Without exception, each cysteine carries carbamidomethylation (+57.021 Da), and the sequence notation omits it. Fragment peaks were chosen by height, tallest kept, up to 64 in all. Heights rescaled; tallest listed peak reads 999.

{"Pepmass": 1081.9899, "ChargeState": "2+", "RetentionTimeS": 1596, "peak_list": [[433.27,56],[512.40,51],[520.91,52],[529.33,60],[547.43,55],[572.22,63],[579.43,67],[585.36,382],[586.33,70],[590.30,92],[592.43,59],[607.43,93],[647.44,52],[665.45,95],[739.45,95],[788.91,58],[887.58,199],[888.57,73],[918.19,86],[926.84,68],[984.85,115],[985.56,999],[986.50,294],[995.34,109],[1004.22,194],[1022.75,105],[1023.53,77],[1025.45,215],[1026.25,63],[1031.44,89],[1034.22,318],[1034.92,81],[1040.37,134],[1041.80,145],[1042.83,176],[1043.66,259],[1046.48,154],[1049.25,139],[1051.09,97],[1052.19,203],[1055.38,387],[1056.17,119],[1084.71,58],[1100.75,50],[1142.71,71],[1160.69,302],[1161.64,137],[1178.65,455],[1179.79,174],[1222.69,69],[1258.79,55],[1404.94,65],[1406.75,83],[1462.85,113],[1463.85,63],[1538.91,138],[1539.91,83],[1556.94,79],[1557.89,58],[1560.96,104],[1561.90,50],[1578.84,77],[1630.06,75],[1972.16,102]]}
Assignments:
585.36: y_5
984.85: y_9
1178.65: y_11
647.44: y_12²⁺
985.56: b_9
1042.83: b_10
1406.75: b_13
1578.84: b_15
926.84: b_18²⁺
995.34: b_19²⁺
592.43: b_5-NH3
1025.45: b_10-NH3
1560.96: b_15-H2O
1972.16: b_19-NH3
1222.69: a_12
739.45: b_6-NH3 or y_7-H2O
586.33: y_5 iso1
986.50: b_9 iso1
Peptide call: MVLENFGGDGHARGDSVSHR with a sodium ion in place of a proton (+21.982 Da) (unlocalised)
Confidence: 0.40

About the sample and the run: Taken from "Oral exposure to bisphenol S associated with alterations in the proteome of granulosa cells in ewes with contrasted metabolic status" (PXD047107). Biological source: Ovis aries. The sample: strain: Ile-de-France; material: granulosa cells from preovulatory follicles; fraction: gel band 2. The digest was prepared with trypsin. Data acquired on LTQ Orbitrap Velos. Expect fragment mass errors of up to 0.5 m/z.